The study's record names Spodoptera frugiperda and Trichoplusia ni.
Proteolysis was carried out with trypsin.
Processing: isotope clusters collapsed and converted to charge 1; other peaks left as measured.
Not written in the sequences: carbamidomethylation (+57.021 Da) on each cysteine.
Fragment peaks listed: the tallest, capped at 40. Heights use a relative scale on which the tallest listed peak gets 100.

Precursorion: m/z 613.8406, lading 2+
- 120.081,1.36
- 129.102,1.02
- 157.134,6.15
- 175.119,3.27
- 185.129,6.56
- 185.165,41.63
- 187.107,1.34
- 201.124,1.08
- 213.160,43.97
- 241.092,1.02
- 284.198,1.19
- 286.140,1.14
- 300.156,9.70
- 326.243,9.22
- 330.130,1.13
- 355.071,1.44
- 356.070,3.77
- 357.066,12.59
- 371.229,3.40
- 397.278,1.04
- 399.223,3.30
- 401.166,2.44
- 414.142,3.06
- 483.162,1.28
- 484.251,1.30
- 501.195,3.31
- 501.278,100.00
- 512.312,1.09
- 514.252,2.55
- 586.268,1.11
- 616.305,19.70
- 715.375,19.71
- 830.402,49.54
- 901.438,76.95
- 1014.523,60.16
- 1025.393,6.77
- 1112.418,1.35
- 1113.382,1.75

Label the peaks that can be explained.
175.119: y1 +R, 501.278: y5, 616.305: y6 +D, 715.375: y7 +V, 830.402: y8 +D, 901.438: y9 +A, 1014.523: y10 +I, 213.160: b2 +LV, 326.243: b3 +I, 397.278: b4 +A, 512.312: b5 +D, 484.251: y5-17, 185.165: a2, 157.134: internal IA-28, 185.129: internal IA, 284.198: internal VIA, 286.140: internal ADV, 300.156: internal IAD, 330.130: internal DVD, 399.223: internal VIAD, 401.166: internal ADVD

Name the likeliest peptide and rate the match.
1. LVIADVDPATGR [firm]